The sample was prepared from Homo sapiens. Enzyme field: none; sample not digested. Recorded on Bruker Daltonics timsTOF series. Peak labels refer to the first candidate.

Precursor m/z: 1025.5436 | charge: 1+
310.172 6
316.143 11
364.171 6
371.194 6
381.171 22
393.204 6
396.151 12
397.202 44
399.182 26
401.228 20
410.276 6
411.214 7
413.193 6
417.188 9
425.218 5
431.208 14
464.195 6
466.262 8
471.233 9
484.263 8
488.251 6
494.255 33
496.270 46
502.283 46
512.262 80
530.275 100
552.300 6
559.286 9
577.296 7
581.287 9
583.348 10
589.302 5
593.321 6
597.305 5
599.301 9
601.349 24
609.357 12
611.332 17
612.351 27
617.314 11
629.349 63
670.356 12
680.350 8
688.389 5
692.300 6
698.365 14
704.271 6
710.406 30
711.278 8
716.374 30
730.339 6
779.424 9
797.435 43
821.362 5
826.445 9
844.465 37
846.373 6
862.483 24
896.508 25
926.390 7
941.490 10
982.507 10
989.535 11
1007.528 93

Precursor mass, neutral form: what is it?
1024.536 Da = 1 × (m/z − 1.00728).

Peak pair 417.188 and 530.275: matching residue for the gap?
Measured gap 113.087 versus residue mass 113.084: a match to leucine or isoleucine (L/I).

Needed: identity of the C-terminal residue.
That is tyrosine (Y).

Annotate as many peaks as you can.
{"310.17": "y2", "316.14": "b3", "397.20": "y3", "399.18": "b4-H2O", "401.23": "internal VSTL", "417.19": "b4", "496.27": "y4", "502.28": "a5", "512.26": "b5-H2O", "530.28": "b5", "601.35": "a6", "609.36": "y5", "611.33": "b6-H2O", "629.35": "b6", "698.37": "b7-H2O", "710.41": "y6", "716.37": "b7", "779.42": "y7-H2O", "797.44": "y7", "826.45": "b8-H2O", "844.47": "b8", "896.51": "y8", "1007.53": "parent-H2O"}

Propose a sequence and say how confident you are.
EVSTLVSKY - confident, 99%

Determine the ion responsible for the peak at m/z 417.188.
The signal at m/z 417.188 corresponds to b4, namely the first 4 residues (EVST), charge 1+.

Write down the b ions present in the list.
b3, b4, b5, b6, b7 and b8.

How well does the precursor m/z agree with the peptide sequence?
The m/z should be 1025.5514 in theory, so the error is -7.6 ppm.